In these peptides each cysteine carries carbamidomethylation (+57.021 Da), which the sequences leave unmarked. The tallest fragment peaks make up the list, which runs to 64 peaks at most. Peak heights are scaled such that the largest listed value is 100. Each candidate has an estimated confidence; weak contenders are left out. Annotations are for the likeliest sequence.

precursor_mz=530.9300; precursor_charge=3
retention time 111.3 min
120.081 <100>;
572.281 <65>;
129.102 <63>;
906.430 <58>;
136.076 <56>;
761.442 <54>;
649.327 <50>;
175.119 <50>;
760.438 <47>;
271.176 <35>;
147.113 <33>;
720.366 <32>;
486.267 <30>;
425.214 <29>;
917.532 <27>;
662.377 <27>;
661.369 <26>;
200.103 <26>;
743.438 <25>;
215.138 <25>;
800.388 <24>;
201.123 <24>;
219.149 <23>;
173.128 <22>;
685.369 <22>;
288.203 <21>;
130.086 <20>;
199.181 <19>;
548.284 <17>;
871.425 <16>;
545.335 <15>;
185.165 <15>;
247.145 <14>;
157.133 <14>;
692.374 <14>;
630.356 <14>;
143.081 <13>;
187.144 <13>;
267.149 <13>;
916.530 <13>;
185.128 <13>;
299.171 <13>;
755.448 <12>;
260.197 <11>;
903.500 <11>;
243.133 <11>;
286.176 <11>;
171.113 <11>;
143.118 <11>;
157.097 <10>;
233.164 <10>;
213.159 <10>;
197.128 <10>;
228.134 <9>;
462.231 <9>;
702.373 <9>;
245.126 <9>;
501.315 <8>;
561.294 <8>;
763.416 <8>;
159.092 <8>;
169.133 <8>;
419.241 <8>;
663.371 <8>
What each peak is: 175.119 is y_1 +R, 425.214 is y_3 +YS, 572.281 is y_4 +F, 685.369 is y_5 +I, 800.388 is y_6 +D, 871.425 is y_7 +A, 486.267 is b_4, 649.327 is b_5 +Y, 720.366 is b_6 +A, 906.430 is b_8 +AD, 245.126 is y_2-NH3, 692.374 is a_6, 120.081 is immonium F, 136.076 is immonium Y
Ranking:
- RISEYAADIFYSR, probability 90%
Mods: none
Monoisotopic mass: 1589.7838 Da
Matched intensity: 38%
Source protein: Ubiquitin carboxyl-terminal hydrolase 48 (USP48, Q86UV5)
Location: 529-541

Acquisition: Organism(s): Homo sapiens. Conditions of this sample: run type: fraction series; strain: HEK293; material: cells; dose: 250 µg peptide; fraction: 04. Cleaved with trypsin. Fragmentation mode: HCD.